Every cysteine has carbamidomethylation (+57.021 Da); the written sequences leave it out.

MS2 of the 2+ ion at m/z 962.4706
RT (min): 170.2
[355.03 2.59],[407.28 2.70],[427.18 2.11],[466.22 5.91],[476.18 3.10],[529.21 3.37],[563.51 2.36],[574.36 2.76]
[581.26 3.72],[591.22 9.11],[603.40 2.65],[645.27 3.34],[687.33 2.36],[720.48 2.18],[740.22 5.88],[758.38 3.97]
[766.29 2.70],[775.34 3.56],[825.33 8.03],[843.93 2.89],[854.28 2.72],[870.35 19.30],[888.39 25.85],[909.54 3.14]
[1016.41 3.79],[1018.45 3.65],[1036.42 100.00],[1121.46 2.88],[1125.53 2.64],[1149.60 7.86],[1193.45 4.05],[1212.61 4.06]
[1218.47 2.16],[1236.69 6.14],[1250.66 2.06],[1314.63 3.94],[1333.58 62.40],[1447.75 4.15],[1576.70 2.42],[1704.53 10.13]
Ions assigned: y4 (466.22) | y5 (581.26) | y7 (825.33) | y9 (1036.42) | y10 (1149.60) | y11 (1236.69) | y12 (1333.58) | y13 (1447.75) | y14 (1576.70) | b5 (591.22) | b7 (775.34) | b8 (888.39) | b11 (1212.61) | y9-H2O (1018.45) | b7-NH3 (758.38) | b8-H2O (870.35)
Leading candidate: AFEENPSLPNLMDAFTK - near certain, 99%
Modified residues: none
Mass error: +9.5 ppm
Matched intensity: 77%
Bond coverage: 10 of 16

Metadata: The origin of the sample is Leishmania donovani. Conditions of this sample: strain: HU3; material: promastigote cells; time: mid-logarithmic growth phase; medium: RPMI with 10% fetal bovine serum and hemin. Enzymatic digestion was performed using trypsin. Data acquired on LTQ Orbitrap Velos. The fragment scans are low resolution (about ±0.5 m/z).